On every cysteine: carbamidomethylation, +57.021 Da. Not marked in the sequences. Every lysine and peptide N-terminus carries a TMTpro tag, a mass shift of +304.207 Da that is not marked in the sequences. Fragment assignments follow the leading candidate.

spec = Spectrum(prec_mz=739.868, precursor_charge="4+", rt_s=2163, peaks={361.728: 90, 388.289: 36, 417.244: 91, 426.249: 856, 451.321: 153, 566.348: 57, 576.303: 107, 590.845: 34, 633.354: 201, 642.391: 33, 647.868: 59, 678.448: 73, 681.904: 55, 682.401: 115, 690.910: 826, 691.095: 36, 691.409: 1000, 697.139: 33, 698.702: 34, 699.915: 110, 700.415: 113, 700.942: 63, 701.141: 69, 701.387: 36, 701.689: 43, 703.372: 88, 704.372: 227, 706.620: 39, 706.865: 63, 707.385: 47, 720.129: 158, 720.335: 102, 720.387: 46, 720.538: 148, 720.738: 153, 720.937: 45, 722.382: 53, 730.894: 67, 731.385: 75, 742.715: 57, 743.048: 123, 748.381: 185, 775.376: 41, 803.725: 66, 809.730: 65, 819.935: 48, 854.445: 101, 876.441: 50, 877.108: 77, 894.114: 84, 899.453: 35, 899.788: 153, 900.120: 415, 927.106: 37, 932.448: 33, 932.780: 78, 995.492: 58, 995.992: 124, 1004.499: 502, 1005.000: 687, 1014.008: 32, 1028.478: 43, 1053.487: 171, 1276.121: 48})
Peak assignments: 451.321 = y1, 566.348 = y2, 361.728 = y3^2, 426.249 = y4^2, 576.303 = y7^2, 775.376 = y14^3, 633.354 = b3, 748.381 = b4, 590.845 = b5^2, 647.868 = b6^2, 819.935 = b9^2, 1053.487 = b13^2, 417.244 = y4-18^2, 854.445 = b10-98^2, 1004.499 = b13-98^2, 720.387 = a4, 1005.000 = b13-98^2 iso1
Ranked matches:
1. NVDDKNETNS[Phospho]NADERDK 0.85
2. NVDDKNET[Phospho]NSNADERDK 0.15
Same sequence; the site is what is uncertain.
PTMs: phosphorylation on S10; Monoisotopic mass: 2955.4393 Da; Explained intensity: 38%; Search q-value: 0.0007; Taxon: Plasmodium falciparum; Precursor neutral mass: 2955.443 Da

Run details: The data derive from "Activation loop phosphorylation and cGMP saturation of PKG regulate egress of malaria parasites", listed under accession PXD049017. Organism: Plasmodium falciparum 3D7. The digestion used trypsin. Run on Orbitrap Eclipse, fragmented with CID.